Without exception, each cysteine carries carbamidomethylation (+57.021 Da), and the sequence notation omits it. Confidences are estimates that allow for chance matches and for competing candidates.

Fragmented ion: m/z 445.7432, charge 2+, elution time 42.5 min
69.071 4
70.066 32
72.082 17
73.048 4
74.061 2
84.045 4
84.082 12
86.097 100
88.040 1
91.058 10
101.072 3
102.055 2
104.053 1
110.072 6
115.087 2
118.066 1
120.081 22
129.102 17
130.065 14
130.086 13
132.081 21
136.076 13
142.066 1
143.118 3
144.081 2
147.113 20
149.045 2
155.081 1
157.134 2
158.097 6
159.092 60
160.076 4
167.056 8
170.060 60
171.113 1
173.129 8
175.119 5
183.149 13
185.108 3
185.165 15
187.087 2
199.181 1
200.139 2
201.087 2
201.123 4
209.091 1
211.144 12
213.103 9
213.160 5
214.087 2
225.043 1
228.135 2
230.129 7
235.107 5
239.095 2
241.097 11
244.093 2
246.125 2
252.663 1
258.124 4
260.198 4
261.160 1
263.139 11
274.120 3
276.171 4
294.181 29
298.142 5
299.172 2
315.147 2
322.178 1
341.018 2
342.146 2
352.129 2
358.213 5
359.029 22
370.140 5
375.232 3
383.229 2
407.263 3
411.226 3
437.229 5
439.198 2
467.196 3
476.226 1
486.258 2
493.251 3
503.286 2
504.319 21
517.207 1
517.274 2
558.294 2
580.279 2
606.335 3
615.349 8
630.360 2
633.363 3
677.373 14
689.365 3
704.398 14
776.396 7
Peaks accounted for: 70.066: imm P | 84.045: imm E-H2O | 84.082: imm K-NH3 | 86.097: imm L/I | 102.055: imm E | 120.081: imm F | 129.102: y1-H2O | 130.086: y1-NH3 | 147.113: y1 | 159.092: imm W | 183.149: int. PI-CO | 201.087: int. AE | 211.144: int. PI | 230.129: a2 | 252.663: y4++ | 258.124: b2 | 261.160: int. IF | 276.171: y2-H2O | 294.181: y2 | 298.142: int. AEP | 358.213: int. PIF | 407.263: y3 | 411.226: int. AEPI | 437.229: prec-NH3++ | 504.319: y4 | 615.349: y5-H2O | 633.363: y5 | 704.398: y6
Match: WAEPIFK - high, 99%
Modified residues: none | Formula: C45H63N9O10 | Monoisotopic mass: 889.4698 Da | Explained intensity: 53% | Order not fixed by the main ion series: none

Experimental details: Proteins were subjected to digestion with trypsin. Fragmented using HCD.